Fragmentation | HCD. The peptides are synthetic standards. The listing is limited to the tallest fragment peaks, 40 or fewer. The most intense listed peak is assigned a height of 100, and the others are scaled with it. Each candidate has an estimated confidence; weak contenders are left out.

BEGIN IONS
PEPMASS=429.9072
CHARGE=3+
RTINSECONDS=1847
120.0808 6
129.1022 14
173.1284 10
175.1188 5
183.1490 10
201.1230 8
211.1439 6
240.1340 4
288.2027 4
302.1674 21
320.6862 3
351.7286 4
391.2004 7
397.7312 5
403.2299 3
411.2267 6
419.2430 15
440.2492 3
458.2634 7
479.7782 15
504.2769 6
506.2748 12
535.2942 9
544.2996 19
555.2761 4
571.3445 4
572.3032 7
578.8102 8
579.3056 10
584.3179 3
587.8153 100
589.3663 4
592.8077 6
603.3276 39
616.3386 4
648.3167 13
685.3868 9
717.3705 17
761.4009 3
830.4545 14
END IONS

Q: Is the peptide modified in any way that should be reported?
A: None.

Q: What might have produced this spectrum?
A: LSEKLNPSMLR
Confidence: 99%

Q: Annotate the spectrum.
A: 175.1188 [y1]; 288.2027 [y2]; 419.2430 [y3]; 506.2748 [y4]; 603.3276 [y5]; 302.1674 [y5++]; 717.3705 [y6]; 830.4545 [y7]; 479.7782 [y8++]; 544.2996 [y9++]; 587.8153 [y10++]; 201.1230 [b2]; 458.2634 [b4]; 571.3445 [b5]; 685.3868 [b6]; 535.2942 [y9-H2O++]; 578.8102 [y10-H2O++]; 579.3056 [y10-NH3++]; 440.2492 [b4-H2O]; 173.1284 [a2]

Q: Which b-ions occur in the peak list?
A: b2, b4, b5 and b6.